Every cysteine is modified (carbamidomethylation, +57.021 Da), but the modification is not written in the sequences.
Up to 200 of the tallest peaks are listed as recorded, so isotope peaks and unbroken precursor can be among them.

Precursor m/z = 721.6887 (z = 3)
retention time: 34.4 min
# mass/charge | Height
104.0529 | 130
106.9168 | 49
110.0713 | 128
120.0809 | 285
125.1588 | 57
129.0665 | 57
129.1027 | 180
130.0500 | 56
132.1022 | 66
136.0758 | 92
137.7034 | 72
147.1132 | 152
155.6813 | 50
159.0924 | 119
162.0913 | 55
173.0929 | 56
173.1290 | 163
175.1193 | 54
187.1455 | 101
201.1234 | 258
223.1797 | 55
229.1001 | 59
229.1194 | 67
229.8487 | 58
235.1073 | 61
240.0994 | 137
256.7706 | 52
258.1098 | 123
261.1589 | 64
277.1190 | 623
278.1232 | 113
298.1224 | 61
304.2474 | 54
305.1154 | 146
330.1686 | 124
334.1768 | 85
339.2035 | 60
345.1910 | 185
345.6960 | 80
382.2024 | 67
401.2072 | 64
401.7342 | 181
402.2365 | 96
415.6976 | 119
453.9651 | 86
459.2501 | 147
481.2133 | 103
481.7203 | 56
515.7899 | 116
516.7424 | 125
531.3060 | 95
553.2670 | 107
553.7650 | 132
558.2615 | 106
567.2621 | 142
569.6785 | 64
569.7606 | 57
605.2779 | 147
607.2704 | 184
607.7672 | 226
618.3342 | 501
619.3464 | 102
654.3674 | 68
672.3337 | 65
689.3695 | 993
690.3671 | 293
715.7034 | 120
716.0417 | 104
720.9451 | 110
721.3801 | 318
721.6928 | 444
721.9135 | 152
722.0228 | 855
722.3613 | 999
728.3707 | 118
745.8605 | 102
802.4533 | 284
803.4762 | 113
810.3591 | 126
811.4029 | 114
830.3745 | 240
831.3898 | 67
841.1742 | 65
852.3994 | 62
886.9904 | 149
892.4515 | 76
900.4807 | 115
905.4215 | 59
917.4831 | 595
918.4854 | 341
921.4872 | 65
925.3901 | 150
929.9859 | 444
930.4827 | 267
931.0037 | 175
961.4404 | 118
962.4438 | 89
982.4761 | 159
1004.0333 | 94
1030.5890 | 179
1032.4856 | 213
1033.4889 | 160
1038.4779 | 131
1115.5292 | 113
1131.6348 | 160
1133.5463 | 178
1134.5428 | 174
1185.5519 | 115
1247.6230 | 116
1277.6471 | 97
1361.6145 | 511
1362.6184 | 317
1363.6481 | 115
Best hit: (ac)-DFSGRPQMATLDIASNNRK
Conf.: 99%
Mods: acetylation on the N-terminus
Formula: C90H147N29O31S
Monoisotopic mass: 2162.0539 Da
From protein: Steroid 17-alpha-hydroxylase/17,20 lyase (CYP17A1, P05093)
Stretches of unproven order: D1-F2, S3-R5, P6-Q7, N16-R18
Matched peaks: p+++ 2nd isotope at 722.3613, y6 at 689.3695, p+++ isotope at 722.0228, a2 at 277.1190, y8 at 917.4831, b12 at 1361.6145, y5 at 618.3342, p+++ at 721.6928, y17++ at 929.9859, y8 isotope at 918.4854, b12 isotope at 1362.6184, y6 isotope at 690.3671, F immonium at 120.0809, y7 at 802.4533, y17++ isotope at 930.4827, internal LD-CO at 201.1234, b7 at 830.3745, y6++ at 345.1910, y7++ at 401.7342, y1-H2O at 129.1027, y9 at 1030.5890, y10 at 1131.6348, y1 at 147.1132, y8++ at 459.2501, b5 at 605.2779, b2 at 305.1154, b10++ at 567.2621, M immonium at 104.0529, b9++ at 516.7424, internal TLD at 330.1686, p-H2O+++ at 715.7034, b7++ at 415.6976, b8 at 961.4404, y9++ at 515.7899, a2 isotope at 278.1232, b10-H2O++ at 558.2615, p-H2O+++ isotope at 716.0417, b8++ at 481.2133, y7++ isotope at 402.2365, y4 at 531.3060, b8 isotope at 962.4438, y6++ isotope at 345.6960, internal LD at 229.1194, y17-NH3++ at 921.4872, y6-NH3 at 672.3337, internal ATLD at 401.2072, internal FS at 235.1073, internal AT at 173.0929, a1 at 130.0500

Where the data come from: Sample origin: Homo sapiens. enzyme=trypsin. Dissociation method: HCD.